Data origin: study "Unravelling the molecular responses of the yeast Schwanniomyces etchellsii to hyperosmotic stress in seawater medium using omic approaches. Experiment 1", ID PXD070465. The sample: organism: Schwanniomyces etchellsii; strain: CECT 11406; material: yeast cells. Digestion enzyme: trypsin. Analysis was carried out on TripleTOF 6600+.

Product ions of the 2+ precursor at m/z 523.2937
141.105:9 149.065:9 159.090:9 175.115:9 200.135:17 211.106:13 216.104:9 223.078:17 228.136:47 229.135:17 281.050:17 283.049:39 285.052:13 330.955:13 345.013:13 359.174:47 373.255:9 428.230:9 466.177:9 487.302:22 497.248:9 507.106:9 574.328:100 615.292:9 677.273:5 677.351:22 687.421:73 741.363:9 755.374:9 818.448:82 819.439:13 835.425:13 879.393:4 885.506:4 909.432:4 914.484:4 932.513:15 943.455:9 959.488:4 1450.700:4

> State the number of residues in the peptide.
The peptide has 9 residues.

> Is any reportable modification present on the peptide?
No.

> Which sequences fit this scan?
LNMLSNVVR
Assignment confidence: confident, 99%

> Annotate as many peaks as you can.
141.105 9 ?
149.065 9 ?
159.090 9 ?
175.115 9 ?
200.135 17 ?
211.106 13 b2-NH3
216.104 9 ?
223.078 17 ?
228.136 47 b2
229.135 17 ?
281.050 17 ?
283.049 39 ?
285.052 13 ?
330.955 13 ?
345.013 13 ?
359.174 47 b3
373.255 9 y3
428.230 9 ?
466.177 9 ?
487.302 22 y4
497.248 9 ?
507.106 9 ?
574.328 100 y5
615.292 9 ?
677.273 5 ?
677.351 22 ?
687.421 73 y6
741.363 9 ?
755.374 9 b7-NH3
818.448 82 y7
819.439 13 ?
835.425 13 ?
879.393 4 ?
885.506 4 ?
909.432 4 ?
914.484 4 y8-H2O
932.513 15 y8
943.455 9 ?
959.488 4 ?
1450.700 4 ?

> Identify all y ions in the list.
y3, y4, y5, y6, y7 and y8.

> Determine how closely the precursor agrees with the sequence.
Since the calculated m/z is 523.2948, the error works out to -2.1 ppm.

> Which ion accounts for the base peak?
The m/z 574.328 peak is y5, meaning the last 5 residues (SNVVR), charge 1+.